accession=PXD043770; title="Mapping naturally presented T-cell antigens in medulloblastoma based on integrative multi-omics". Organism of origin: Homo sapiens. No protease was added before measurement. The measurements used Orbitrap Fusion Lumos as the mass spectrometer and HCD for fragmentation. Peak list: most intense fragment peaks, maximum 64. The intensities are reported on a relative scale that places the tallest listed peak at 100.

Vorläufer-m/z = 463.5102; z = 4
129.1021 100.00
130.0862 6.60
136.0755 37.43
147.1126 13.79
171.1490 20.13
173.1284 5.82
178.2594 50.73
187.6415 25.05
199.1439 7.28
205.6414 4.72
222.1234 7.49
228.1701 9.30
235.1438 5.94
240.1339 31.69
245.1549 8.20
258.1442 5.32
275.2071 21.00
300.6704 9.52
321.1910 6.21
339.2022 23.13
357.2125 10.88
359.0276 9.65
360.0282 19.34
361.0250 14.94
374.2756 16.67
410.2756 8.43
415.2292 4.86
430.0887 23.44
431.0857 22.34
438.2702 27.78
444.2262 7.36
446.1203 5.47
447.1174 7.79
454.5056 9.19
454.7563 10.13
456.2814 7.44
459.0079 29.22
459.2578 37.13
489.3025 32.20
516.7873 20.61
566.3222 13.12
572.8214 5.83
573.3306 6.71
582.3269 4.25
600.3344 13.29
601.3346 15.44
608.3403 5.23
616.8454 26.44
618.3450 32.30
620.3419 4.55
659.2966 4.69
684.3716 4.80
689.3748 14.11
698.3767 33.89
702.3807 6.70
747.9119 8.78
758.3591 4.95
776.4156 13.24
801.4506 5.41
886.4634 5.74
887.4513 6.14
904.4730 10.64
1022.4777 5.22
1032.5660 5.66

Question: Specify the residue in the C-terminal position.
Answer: Lysine [K].

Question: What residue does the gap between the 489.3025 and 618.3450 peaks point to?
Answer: Delta = 129.0425; match: glutamate (E) (residue mass 129.0426).

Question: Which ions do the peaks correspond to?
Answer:
- 147.1126: y1 +K
- 275.2071: y2 +K
- 374.2756: y3 +V
- 187.6415: y3++
- 489.3025: y4 +D
- 245.1549: y4++
- 618.3450: y5 +E
- 776.4156: y7 +SA
- 904.4730: y8 +Q
- 1032.5660: y9 +K
- 516.7873: y9++
- 566.3222: y10++ +V
- 616.8454: y11++ +T
- 698.3767: y12++ +Y
- 747.9119: y13++ +V
- 258.1442: b2 +EK
- 357.2125: b3 +V
- 456.2814: b4 +V
- 129.1021: y1-H2O
- 130.0862: y1-NH3
- 600.3344: y5-H2O
- 300.6704: y5-H2O++
- 886.4634: y8-H2O
- 887.4513: y8-NH3
- 444.2262: y8-NH3++
- 240.1339: b2-H2O
- 339.2022: b3-H2O
- 438.2702: b4-H2O
- 601.3346: b5-H2O
- 702.3807: b6-H2O
- 801.4506: b7-H2O
- 572.8214: b10-H2O++
- 608.3403: b11-H2O++
- 459.0079: prec-H2O++++
- 459.2578: prec-NH3++++
- 171.1490: int VV-CO
- 199.1439: int VV
- 228.1701: int KV
- 415.2292: int KQSA
- 136.0755: imm. Y

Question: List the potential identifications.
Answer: EKVVYTVKQSAEDVKK
Assignment confidence: 0.99

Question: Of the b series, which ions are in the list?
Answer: b2, b3 and b4.

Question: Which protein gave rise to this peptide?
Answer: Laminin subunit beta-1 (LAMB1, P07942), residues 1673 to 1688.

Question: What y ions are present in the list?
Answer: y1, y2, y3, y4, y5, y7, y8, y9, y10, y11, y12 and y13.

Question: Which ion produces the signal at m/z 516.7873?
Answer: m/z 516.7873 is identified as y9++, representing the last 9 residues (KQSAEDVKK), charge 2+.